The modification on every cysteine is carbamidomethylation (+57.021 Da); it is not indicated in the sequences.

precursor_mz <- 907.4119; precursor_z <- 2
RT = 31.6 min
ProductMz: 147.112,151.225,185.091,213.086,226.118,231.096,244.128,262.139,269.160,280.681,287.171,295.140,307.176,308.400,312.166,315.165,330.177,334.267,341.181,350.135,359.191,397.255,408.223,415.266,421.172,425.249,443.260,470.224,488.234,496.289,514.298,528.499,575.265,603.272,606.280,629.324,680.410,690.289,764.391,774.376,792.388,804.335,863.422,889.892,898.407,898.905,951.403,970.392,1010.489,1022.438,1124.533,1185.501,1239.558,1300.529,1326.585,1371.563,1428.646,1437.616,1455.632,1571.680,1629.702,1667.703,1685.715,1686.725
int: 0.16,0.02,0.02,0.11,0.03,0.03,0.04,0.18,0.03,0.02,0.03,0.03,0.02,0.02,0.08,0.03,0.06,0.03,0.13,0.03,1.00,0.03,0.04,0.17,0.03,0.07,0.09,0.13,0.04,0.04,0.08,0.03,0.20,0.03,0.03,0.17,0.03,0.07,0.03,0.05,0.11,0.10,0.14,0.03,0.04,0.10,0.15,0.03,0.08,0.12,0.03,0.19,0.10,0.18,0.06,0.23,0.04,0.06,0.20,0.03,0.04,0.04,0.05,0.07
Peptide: KGGSIADYAFNDSEPDK
ID confidence: 99%
Calculated mass: 1812.8166 Da; Mass error: -4.1 ppm; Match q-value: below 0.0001; From protein: GldK (gldK, A5FIS8); Organism: Flavobacterium johnsoniae
Ion assignments: 147.112 -> y1 | 185.091 -> internal PD-CO | 213.086 -> internal PD | 226.118 -> b3-NH3 | 244.128 -> y2-H2O | 262.139 -> y2 | 312.166 -> b4-H2O | 315.165 -> internal GGSI | 330.177 -> b4 | 341.181 -> y3-H2O | 350.135 -> internal ADY | 359.191 -> y3 | 415.266 -> a5 | 421.172 -> internal ADYA | 425.249 -> b5-H2O | 443.260 -> b5 | 470.224 -> y4-H2O | 488.234 -> y4 | 496.289 -> b6-H2O | 514.298 -> b6 | 575.265 -> y5 | 629.324 -> b7 | 690.289 -> y6 | 764.391 -> a8 | 774.376 -> b8-H2O | 792.388 -> b8 | 804.335 -> y7 | 863.422 -> b9 | 898.407 -> prec-H2O++ | 898.905 -> prec-NH3++ | 951.403 -> y8 | 1010.489 -> b10 | 1022.438 -> y9 | 1124.533 -> b11 | 1185.501 -> y10 | 1239.558 -> b12 | 1300.529 -> y11 | 1326.585 -> b13 | 1371.563 -> y12 | 1437.616 -> b14-H2O | 1455.632 -> b14 | 1571.680 -> y14 | 1667.703 -> b16 | 1685.715 -> y16 | 1686.725 -> y16 M+1

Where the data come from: Sampled organism(s): Flavobacterium johnsoniae UW101. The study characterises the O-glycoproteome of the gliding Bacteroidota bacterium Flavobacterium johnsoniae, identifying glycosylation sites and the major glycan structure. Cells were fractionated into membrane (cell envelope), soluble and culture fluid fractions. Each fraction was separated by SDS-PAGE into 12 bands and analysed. Proteins were subjected to digestion with trypsin. The instrument was Orbitrap Fusion Lumos.